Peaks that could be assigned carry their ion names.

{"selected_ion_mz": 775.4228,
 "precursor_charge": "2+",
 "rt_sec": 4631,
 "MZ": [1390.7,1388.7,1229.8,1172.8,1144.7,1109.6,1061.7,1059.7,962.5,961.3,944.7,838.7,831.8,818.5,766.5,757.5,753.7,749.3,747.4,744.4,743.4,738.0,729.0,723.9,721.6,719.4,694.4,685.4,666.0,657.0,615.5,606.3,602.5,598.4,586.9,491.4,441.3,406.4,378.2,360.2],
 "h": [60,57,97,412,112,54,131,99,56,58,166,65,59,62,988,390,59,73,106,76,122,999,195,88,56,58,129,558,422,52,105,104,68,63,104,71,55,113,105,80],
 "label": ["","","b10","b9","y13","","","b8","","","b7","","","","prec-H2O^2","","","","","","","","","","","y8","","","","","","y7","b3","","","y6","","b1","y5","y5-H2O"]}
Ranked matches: {"[+304.2071]-TPVASALDLGTGSG": "very high, 99%"}
Chemical formula: C60[13C]7H113N15[15N]2O24
Explained intensity: 37%
Backbone bonds with an ion: 7 of 13
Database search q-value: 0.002
From protein: Transferase (DEJ46_21635, A0A5P2ASW5)
Residues whose order the peaks leave open: P2-V3, A4-A6, T11-G14

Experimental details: Organism: Streptomyces venezuelae. Sample conditions: strain: NRRL B-65442; material: mycelium from agar colonies; time: 5 days; mixed channels: wild type and mtrA deletion, each on MYM agar and R2YE agar; genome: NZ_CP018074.1. The peptides come from proteins digested with trypsin. Which instrument and fragmentation? Orbitrap Eclipse and CID. Low-resolution MS/MS; allow 0.5 m/z on fragment masses.